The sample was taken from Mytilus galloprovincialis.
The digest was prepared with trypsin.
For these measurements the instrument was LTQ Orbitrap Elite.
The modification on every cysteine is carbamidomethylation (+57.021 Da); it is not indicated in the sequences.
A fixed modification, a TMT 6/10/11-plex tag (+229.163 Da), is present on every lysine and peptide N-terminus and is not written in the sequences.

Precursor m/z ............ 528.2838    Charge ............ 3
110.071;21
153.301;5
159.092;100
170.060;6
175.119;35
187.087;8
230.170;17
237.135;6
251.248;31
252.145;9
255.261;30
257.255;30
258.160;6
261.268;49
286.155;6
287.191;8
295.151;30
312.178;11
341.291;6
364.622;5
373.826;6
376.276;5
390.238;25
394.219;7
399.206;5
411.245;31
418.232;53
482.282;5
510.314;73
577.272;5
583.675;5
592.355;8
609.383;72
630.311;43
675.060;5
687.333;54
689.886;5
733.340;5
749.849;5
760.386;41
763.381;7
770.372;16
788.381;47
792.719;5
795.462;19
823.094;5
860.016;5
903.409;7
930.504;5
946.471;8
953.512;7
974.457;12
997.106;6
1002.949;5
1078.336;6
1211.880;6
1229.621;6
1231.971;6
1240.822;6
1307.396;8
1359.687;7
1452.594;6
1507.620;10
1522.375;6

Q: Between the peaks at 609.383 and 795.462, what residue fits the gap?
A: The distance between the peaks is 186.079, which fits the residue mass of tryptophan (W), 186.079.

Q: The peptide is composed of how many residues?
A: Length: 12 residues.

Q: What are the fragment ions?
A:
m/z 175.12: y1
m/z 312.18: y2
m/z 411.25: y3
m/z 510.31: y4
m/z 609.38: y5
m/z 795.46: y6
m/z 287.19: b1
m/z 418.23: b2
m/z 630.31: b4
m/z 687.33: b5
m/z 788.38: b6
m/z 974.46: b7
m/z 295.15: y2-NH3
m/z 394.22: y3-NH3
m/z 592.36: y5-NH3
m/z 770.37: b6-H2O
m/z 390.24: a2
m/z 760.39: a6
m/z 237.14: VH internal
m/z 258.16: WV-CO internal
m/z 286.16: WV internal
m/z 110.07: H immonium
m/z 159.09: W immonium
m/z 230.17: intact tag

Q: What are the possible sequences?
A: GMPDGTWVVVHR 99%

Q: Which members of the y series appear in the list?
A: y1, y2, y3, y4, y5 and y6.